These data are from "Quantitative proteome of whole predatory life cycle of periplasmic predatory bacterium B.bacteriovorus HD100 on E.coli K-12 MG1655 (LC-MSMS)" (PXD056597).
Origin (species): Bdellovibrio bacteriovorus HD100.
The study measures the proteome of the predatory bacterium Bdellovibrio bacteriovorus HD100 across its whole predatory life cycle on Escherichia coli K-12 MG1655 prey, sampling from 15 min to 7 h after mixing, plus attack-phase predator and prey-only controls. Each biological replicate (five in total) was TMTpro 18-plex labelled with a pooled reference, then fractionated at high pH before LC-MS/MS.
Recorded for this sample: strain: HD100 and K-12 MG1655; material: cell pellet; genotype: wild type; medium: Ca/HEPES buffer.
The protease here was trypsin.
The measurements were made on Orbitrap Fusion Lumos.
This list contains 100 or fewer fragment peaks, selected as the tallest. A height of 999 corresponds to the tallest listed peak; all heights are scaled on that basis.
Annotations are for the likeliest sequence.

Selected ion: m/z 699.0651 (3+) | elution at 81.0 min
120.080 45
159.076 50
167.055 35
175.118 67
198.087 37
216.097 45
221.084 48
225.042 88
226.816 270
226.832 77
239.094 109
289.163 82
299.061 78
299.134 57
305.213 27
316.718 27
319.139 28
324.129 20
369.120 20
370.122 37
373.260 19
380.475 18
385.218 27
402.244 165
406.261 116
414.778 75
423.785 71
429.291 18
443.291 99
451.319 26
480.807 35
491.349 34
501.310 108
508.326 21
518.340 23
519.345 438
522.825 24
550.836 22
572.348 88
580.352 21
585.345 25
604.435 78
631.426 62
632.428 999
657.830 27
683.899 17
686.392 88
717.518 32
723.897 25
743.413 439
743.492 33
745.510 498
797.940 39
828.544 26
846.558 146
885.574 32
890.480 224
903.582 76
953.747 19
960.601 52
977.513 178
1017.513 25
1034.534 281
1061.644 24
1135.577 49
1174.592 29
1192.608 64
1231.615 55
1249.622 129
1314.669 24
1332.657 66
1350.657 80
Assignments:
- y1+, 175.118
- y2+, 289.163
- y3+, 402.244
- y4+, 501.310
- y5+, 572.348
- y6+, 686.392
- y7+, 743.413
- y8+, 890.480
- y9+, 977.513
- y10+, 1034.534
- y11+, 1135.577
- y12+, 1192.608
- y13+, 1249.622
- b1+, 406.261
- b2+, 519.345
- b3+, 632.428
- b4+, 745.510
- b5+, 846.558
- b6+, 903.582
- b7+, 960.601
- b8+, 1061.644
- y3-NH3+, 385.218
- y10-NH3+, 1017.513
- y12-H2O+, 1174.592
- y13-H2O+, 1231.615
- y14-H2O+, 1332.657
- b5-H2O+, 828.544
- b6-H2O+, 885.574
- a2+, 491.349
- a3+, 604.435
- a4+, 717.518
- internal-TG, 159.076
- internal-TGG-H2O, 198.087
- internal-TGG, 216.097
- internal-FGN, 319.139
- Imm-F, 120.080
- whole tag, 305.213
Rank 1: (tmtpro)-TLLITGGTGSFGNAVLNR
Estimated confidence: 99%
Chemical formula: C86[13C]7H156N24[15N]2O28
Calculated mass: 2094.1758 Da
Cleavages seen: 17 of 17
Source protein: UDP-glucose 4-epimerase (capE, Q6MME2)
Residues: 9-26
Species: Bdellovibrio bacteriovorus